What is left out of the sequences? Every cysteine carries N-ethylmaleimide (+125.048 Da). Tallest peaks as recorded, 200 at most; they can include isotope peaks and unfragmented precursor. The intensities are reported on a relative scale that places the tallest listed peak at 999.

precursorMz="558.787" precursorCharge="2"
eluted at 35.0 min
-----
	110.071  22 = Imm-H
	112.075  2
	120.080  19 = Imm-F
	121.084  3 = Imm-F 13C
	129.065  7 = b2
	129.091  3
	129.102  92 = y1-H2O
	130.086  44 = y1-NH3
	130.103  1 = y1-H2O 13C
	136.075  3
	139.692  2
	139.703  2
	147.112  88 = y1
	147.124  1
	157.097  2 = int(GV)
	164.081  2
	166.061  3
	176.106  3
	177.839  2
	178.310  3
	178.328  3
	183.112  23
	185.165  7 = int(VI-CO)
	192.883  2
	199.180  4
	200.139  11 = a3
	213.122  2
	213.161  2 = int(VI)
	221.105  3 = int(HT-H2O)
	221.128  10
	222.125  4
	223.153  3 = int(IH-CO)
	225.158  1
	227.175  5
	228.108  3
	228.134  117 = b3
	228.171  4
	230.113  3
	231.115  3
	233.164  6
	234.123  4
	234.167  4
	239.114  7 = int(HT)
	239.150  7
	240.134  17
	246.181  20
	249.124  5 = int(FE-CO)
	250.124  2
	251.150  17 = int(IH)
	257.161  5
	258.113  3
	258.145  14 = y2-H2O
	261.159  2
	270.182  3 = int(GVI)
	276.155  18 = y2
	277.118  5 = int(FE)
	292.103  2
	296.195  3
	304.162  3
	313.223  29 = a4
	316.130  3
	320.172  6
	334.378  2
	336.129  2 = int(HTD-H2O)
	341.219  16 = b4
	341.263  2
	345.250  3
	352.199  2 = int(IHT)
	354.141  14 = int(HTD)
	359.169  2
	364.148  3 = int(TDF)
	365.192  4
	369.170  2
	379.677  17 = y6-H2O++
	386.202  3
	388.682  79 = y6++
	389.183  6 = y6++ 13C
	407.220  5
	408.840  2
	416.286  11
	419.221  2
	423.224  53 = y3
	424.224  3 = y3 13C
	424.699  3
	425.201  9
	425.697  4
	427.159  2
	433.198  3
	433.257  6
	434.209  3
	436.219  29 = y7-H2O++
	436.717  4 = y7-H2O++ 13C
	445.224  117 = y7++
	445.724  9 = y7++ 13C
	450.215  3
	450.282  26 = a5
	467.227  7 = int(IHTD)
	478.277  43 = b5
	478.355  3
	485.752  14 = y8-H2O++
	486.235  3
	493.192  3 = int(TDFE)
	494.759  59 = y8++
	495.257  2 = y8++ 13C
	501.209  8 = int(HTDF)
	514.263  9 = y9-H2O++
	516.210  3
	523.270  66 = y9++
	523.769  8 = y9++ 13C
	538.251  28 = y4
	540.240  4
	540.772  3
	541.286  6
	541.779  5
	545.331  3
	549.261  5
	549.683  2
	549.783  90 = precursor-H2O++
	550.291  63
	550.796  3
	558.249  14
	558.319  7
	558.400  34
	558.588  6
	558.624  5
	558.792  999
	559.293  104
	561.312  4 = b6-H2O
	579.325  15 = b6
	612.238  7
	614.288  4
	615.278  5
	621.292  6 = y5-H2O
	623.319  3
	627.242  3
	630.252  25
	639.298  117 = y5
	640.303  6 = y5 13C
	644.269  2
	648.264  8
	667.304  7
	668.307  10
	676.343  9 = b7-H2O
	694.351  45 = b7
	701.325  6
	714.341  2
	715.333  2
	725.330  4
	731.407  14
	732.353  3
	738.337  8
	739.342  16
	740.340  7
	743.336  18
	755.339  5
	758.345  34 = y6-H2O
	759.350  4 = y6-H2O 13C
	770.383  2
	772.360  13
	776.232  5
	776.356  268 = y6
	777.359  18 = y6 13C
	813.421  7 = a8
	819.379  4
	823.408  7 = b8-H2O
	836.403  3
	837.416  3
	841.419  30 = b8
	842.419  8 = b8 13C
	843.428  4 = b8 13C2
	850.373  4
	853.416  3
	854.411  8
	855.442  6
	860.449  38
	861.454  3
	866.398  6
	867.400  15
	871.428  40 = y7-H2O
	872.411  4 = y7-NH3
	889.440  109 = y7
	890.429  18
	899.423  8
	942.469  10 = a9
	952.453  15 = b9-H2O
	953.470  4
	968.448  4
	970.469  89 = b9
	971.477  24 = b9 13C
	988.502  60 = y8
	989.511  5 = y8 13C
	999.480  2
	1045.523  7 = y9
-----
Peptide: AGVIHTDFEK
Probability correct: 99%
Modified residues: none | Calculated mass: 1115.5611 Da | Measured neutral mass: 1115.559 Da | Peptide ends: one end was not made by the enzyme | Stretches of unproven order: none

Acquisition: Species listed for the study: Yarrowia lipolytica and Rhodotorula toruloides. Conditions of this sample: strain: IFO0880; material: cells; method: label-free data-dependent acquisition, Orbitrap Fusion Lumos. Proteins were proteolysed with trypsin. Fragmentation method: HCD.